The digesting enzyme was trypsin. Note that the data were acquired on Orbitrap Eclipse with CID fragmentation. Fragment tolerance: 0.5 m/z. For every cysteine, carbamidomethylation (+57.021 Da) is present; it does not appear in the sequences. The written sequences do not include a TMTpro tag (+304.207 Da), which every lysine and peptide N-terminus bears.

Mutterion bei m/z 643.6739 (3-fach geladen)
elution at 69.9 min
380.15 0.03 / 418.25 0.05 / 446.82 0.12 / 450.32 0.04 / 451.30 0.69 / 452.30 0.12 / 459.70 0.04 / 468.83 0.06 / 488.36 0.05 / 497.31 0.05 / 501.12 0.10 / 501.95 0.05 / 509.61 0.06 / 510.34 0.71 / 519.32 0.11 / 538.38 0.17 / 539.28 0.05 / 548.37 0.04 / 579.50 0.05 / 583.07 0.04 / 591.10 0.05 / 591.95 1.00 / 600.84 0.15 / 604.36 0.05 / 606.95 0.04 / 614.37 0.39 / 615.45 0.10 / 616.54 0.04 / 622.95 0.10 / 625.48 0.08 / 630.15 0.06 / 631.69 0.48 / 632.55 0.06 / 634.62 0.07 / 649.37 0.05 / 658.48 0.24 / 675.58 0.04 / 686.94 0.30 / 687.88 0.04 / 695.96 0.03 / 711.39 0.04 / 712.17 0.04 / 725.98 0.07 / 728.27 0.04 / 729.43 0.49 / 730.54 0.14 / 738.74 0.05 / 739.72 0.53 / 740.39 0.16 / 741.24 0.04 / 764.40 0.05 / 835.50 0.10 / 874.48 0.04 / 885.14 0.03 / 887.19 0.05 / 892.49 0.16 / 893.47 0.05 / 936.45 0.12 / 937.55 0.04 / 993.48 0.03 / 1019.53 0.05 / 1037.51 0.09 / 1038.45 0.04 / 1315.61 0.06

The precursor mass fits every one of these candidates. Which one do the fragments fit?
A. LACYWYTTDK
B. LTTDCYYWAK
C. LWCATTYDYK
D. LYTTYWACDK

Answer: C (LWCATTYDYK). Ion types: b and y; matched: 3 for A, 3 for B, 15 for C and 3 for D.

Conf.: 99%
Assigned peaks:
* 418.25 = b1
* 446.82 = y4^2
* 451.30 = y1
* 452.30 = y1 13C
* 459.70 = b5-H2O^2
* 468.83 = b5^2
* 497.31 = y5^2
* 510.34 = b6-H2O^2
* 519.32 = b6^2
* 591.95 = b7-H2O^2
* 600.84 = b7^2
* 604.36 = b2
* 614.37 = y2
* 615.45 = y2 13C
* 658.48 = b8^2
* 711.39 = y3-H2O
* 729.43 = y3
* 730.54 = y3 13C
* 739.72 = b9^2
* 764.40 = b3
* 835.50 = b4
* 874.48 = y4-H2O
* 892.49 = y4
* 893.47 = y4 13C
* 936.45 = b5
* 937.55 = b5 13C
* 993.48 = y5
* 1019.53 = b6-H2O
* 1037.51 = b6
* 1038.45 = b6 13C
* 1315.61 = b8